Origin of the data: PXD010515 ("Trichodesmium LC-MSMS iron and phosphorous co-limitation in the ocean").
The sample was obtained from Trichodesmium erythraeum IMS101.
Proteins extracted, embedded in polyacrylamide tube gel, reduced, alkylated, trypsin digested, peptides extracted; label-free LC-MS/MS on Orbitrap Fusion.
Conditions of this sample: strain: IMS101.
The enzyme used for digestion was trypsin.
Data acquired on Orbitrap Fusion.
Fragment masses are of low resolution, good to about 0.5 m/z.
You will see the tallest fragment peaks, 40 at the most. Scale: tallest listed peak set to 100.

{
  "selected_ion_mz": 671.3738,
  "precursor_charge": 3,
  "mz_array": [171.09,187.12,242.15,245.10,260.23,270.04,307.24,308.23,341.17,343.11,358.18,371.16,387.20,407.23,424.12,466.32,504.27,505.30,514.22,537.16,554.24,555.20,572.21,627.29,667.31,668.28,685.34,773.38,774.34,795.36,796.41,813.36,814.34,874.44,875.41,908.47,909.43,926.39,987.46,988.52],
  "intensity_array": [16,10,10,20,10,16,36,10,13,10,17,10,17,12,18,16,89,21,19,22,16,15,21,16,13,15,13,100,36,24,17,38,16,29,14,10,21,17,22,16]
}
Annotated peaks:
ion	m/z
y2-H2O	242.15
y2	260.23
y7++	387.20
y3	407.23
y4	504.27
y4 13C	505.30
b6-H2O	554.24
b6	572.21
b7-H2O	667.31
b7-NH3	668.28
b7	685.34
y7	773.38
y7 13C	774.34
b8-H2O	795.36
b8	813.36
b8 13C	814.34
y8	874.44
y8 13C	875.41
b9-H2O	908.47
b9-NH3	909.43
b9	926.39
y9	987.46
y9 13C	988.52
Call: QGEGSLLQLVLTPGDPFIK
Chance of being right: 99%
Chemical formula: C92H150N22O28
Calculated mass: 2011.0990 Da
Precursor mass error: +0.3 ppm
Cleavages seen: 10 of 18
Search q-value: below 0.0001
Source protein: 9,9'-di-cis-zeta-carotene desaturase (Tery_3954, Q10XP3)
Neutral mass: 2011.100 Da